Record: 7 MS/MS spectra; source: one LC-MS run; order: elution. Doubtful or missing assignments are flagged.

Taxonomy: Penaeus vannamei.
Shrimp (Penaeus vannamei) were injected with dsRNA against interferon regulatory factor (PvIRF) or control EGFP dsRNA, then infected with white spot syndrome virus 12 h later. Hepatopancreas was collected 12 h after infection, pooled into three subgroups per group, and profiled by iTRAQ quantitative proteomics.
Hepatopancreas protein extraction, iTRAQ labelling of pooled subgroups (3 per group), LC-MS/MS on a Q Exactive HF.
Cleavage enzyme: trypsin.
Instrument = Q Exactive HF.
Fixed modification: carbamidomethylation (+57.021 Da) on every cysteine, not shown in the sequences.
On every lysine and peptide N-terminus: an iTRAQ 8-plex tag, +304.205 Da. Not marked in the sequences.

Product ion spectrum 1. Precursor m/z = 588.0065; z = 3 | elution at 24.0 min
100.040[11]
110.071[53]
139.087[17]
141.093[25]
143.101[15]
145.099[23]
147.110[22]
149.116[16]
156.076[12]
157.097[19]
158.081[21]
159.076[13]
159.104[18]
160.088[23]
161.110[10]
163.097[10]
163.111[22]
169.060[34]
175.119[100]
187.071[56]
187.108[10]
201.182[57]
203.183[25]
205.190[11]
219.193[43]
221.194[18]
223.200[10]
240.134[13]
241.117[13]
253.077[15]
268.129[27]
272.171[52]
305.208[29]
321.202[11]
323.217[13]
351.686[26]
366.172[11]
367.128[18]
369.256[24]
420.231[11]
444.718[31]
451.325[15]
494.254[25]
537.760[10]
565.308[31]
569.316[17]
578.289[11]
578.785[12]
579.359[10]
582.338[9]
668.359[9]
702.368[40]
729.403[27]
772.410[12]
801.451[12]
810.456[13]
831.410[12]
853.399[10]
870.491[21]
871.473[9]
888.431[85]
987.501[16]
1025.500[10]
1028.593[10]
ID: no reliable match

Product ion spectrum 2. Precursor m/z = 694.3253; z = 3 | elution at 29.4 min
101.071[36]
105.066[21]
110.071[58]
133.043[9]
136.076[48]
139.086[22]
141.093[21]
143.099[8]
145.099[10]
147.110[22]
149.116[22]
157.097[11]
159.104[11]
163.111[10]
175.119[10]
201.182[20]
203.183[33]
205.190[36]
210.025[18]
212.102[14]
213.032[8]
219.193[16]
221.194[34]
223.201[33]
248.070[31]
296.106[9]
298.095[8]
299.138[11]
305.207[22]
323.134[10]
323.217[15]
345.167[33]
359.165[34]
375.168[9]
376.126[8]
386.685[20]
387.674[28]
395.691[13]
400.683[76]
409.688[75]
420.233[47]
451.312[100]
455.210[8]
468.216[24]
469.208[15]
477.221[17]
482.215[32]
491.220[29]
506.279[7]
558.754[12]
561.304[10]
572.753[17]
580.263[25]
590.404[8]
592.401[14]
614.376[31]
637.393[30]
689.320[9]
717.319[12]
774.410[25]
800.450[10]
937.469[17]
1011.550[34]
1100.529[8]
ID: DCHTYYYCYK
Confidence: 75%
Peak assignments:
y1: 451.312
y2: 614.376
y3: 774.410
y4: 937.469
y5: 1100.529
b1: 420.233
b2: 580.263
b3: 717.319
b3 2+: 359.165
b4 2+: 409.688
b5 2+: 491.220
b6 2+: 572.753
b4-H2O 2+: 400.683
b5-H2O 2+: 482.215
a3: 689.320
int(CH): 298.095
immonium H: 110.071
immonium C(cam): 133.043
immonium Y: 136.076
tag ion: 305.207

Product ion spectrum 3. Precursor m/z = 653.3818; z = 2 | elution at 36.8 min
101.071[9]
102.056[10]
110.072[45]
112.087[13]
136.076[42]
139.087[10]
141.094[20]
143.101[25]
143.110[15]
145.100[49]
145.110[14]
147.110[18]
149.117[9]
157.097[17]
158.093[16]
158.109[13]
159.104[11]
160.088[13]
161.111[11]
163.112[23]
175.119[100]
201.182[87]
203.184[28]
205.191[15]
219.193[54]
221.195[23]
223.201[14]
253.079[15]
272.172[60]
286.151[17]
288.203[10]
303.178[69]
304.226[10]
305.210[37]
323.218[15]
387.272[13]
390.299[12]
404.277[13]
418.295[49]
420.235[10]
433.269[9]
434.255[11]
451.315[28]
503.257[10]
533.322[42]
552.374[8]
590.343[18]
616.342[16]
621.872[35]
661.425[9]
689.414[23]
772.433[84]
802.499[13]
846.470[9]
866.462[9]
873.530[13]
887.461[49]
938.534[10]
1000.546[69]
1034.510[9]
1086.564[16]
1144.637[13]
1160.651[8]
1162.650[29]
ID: IDGVLAEQR picked at isotope +1
Confidence: 99%
Bond coverage: 8 of 8
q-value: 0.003
Peak assignments:
y1: 175.119
y2: 303.178
y4: 503.257
y5: 616.342
y7: 772.433
y8: 887.461
b1: 418.295
b2: 533.322
b3: 590.343
b4: 689.414
b5: 802.499
b6: 873.530
y1-NH3: 158.093
y2-NH3: 286.151
a1: 390.299
immonium Q: 101.071
immonium E: 102.056
immonium R-NH3: 112.087

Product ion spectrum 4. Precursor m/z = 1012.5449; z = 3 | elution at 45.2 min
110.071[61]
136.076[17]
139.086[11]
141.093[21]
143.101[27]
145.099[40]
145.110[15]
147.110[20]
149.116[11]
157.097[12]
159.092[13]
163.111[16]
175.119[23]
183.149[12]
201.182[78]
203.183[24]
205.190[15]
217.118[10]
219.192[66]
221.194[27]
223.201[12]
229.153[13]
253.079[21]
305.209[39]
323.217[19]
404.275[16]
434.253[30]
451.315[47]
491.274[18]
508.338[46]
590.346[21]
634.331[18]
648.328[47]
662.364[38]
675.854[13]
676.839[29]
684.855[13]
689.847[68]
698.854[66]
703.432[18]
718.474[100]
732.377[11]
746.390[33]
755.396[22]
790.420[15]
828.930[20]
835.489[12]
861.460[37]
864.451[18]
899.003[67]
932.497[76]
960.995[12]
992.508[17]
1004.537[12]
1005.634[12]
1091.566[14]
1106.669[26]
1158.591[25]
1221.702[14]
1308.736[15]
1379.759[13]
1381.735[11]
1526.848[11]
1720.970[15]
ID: ELDQAAPEHTIFASN(deam)TSSLPIGK
Confidence: 98%
Bond coverage: 17 of 22
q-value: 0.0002
Peak assignments:
y1: 451.315
y2: 508.338
y4: 718.474
y7: 1005.634
y8: 1106.669
y9: 1221.702
y10: 1308.736
y11: 1379.759
y12: 1526.848
b1: 434.253
b3: 662.364
b4: 790.420
b5: 861.460
b6: 932.497
b8: 1158.591
b9 2+: 648.328
b10 2+: 698.854
b11 2+: 755.396
b12 2+: 828.930
b13 2+: 864.451
b10-H2O 2+: 689.847
b11-H2O 2+: 746.390
immonium H: 110.071

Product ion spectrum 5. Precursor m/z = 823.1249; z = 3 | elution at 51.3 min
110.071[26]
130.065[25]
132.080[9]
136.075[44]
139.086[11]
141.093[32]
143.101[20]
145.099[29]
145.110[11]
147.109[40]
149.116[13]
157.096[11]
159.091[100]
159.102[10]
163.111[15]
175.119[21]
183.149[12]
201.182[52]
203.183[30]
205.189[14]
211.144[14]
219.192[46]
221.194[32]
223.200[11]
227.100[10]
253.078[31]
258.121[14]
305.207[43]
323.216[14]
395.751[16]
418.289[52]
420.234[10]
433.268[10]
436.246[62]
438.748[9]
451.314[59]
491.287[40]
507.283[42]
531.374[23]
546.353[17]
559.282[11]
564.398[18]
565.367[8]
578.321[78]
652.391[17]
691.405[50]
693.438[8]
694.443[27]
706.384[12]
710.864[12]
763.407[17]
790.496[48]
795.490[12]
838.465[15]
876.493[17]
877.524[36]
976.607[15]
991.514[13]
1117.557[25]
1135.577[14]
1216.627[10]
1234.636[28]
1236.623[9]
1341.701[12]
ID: GAICGLDGSVWAVSPELK
Confidence: 99%
Bond coverage: 14 of 17
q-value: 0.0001
Peak assignments:
y1: 451.314
y2: 564.398
y3: 693.438
y4: 790.496
y4 2+: 395.751
y5: 877.524
y6: 976.607
b2: 433.268
b3: 546.353
b4: 706.384
b5: 763.407
b6: 876.493
b7: 991.514
b9: 1135.577
b10: 1234.636
b9-H2O: 1117.557
b10-H2O: 1216.627
immonium W: 159.091

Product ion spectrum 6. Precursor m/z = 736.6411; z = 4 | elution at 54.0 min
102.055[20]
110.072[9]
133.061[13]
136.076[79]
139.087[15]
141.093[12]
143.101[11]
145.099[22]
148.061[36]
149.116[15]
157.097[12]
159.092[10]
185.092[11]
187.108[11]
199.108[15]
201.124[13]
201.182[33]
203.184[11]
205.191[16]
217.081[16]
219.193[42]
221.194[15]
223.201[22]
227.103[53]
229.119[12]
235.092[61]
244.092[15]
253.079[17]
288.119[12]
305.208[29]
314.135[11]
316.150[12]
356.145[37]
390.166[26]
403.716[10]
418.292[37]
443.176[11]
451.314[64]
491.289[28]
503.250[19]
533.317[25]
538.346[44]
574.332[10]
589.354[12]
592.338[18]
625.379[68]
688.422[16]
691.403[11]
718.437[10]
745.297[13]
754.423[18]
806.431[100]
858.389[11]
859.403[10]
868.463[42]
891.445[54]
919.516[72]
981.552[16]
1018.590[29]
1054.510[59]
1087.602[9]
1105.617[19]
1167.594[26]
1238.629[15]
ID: WTVDLVSPEEPEYLINQ(deam)SSK
Confidence: 80%
Other candidates: WTVDLVSPEEPEYLIN(deam)QSSK [15%]
Too few site-determining ions to place the modification firmly.
Peak assignments for the first candidate:
y1: 451.314
y2: 538.346
y3: 625.379
y4: 754.423
y5: 868.463
y6: 981.552
b1: 491.289
b2: 592.338
b3: 691.403
b4: 806.431
b5: 919.516
b6: 1018.590
b7: 1105.617
y18-H2O 2+: 1167.594
b2-H2O: 574.332
b7-H2O: 1087.602
int(SP-CO): 157.097
int(SP): 185.092
int(VS): 187.108
int(PE-CO): 199.108
int(TV): 201.124
int(Q(deam)S): 217.081
int(PE): 227.103
int(DL): 229.119
int(NQ(deam)): 244.092
int(SPE): 314.135
int(TVD): 316.150
int(PEE): 356.145
int(PEY): 390.166
int(SPEE): 443.176
int(PEYL): 503.250
int(PEEPEY): 745.297
immonium E: 102.055
immonium Y: 136.076
immonium W: 159.092
tag ion: 305.208

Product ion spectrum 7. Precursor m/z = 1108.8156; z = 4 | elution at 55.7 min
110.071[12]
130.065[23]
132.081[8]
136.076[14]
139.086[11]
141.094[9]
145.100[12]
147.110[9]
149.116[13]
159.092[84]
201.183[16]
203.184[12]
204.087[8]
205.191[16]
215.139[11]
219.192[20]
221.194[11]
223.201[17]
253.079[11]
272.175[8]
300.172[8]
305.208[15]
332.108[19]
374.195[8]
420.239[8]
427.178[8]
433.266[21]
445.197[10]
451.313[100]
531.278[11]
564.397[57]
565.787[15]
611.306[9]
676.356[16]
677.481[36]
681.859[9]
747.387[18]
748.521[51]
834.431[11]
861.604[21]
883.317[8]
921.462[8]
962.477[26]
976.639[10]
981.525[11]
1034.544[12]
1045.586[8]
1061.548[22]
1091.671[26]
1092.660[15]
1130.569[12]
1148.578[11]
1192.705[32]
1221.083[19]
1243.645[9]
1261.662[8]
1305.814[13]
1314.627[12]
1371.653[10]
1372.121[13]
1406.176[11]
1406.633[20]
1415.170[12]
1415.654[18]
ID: QNEASQVSITSTDFFTHENWNSWLLTN(deam)DIALIK
Confidence: 90%
Bond coverage: 18 of 32
Peak assignments:
y1: 451.313
y2: 564.397
y3: 677.481
y4: 748.521
y5: 861.604
y6: 976.639
y7: 1091.671
y8: 1192.705
y9: 1305.814
b1: 433.266
b3: 676.356
b4: 747.387
b5: 834.431
b6: 962.477
b7: 1061.548
b8: 1148.578
b9: 1261.662
b19 2+: 1221.083
b8-H2O: 1130.569
b9-H2O: 1243.645
int(IT): 215.139
int(WL-CO): 272.175
int(WL): 300.172
int(TN(deam)D): 332.108
immonium H: 110.071
immonium W: 159.092